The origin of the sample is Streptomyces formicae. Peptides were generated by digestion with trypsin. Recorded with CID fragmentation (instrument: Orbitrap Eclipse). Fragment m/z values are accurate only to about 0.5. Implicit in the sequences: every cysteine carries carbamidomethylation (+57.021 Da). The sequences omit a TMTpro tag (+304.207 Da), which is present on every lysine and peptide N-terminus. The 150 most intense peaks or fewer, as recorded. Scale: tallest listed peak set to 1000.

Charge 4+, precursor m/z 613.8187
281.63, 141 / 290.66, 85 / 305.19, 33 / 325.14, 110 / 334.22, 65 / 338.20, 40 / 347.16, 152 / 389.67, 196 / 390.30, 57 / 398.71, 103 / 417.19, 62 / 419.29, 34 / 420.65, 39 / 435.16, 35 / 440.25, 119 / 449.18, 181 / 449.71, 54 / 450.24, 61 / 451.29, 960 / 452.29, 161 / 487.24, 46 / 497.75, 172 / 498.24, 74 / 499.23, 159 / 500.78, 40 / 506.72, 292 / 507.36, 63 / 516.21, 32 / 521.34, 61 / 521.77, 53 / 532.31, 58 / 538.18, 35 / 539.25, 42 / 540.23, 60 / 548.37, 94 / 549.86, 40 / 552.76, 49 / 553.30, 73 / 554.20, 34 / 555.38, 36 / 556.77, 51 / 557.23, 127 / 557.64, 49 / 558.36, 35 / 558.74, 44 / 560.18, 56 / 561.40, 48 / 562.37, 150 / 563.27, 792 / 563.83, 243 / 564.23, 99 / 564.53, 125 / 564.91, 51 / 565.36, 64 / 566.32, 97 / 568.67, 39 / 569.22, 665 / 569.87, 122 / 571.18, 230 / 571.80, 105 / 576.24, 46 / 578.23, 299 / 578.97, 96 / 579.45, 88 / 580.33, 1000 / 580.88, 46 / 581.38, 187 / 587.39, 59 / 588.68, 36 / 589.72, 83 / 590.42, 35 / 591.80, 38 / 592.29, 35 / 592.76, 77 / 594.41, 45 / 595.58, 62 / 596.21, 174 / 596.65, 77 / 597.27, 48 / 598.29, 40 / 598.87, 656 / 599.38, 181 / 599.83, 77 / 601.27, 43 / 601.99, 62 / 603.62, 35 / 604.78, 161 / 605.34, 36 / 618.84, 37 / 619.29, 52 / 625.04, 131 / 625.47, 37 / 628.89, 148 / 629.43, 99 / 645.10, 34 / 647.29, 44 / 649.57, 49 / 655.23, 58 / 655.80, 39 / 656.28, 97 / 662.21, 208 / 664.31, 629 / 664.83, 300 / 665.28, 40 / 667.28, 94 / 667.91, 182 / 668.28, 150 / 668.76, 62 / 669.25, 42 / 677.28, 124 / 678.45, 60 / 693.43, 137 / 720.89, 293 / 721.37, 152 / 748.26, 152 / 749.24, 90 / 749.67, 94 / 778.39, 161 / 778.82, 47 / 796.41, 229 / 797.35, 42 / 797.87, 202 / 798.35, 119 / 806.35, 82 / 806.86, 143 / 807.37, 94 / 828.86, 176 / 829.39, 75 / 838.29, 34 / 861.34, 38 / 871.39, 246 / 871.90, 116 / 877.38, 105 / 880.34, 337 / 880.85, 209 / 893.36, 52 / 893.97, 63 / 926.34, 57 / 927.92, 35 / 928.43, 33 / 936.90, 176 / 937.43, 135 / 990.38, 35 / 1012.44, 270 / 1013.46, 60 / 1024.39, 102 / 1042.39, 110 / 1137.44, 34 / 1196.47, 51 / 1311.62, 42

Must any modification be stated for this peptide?
The answer is no.

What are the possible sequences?
NFTETDLADWDFLEK (confidence 0.99)

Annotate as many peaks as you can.
419.29 [b1] | 451.29 [y1] | 452.29 [y1 iso1] | 548.37 [b2-H2O] | 563.27 [b7 2+] | 566.32 [b2] | 580.33 [y2] | 598.87 [b8 2+] | 628.89 [y7 2+] | 656.28 [b9 2+] | 664.31 [y8 2+] | 667.28 [b3] | 693.43 [y3] | 720.89 [y9 2+] | 749.67 [b10 2+] | 778.39 [y10 2+ or b4-H2O] | 796.41 [b4] | 797.35 [b4 iso1] | 806.86 [b11 2+] | 828.86 [y11 2+] | 880.34 [b12 2+] | 936.90 [b13 2+] | 1012.44 [b6] | 1013.46 [b6 iso1] | 1196.47 [b8] | 1311.62 [b9]

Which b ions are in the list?
b1, b2, b3, b4, b6, b7, b8, b9, b10, b11, b12 and b13.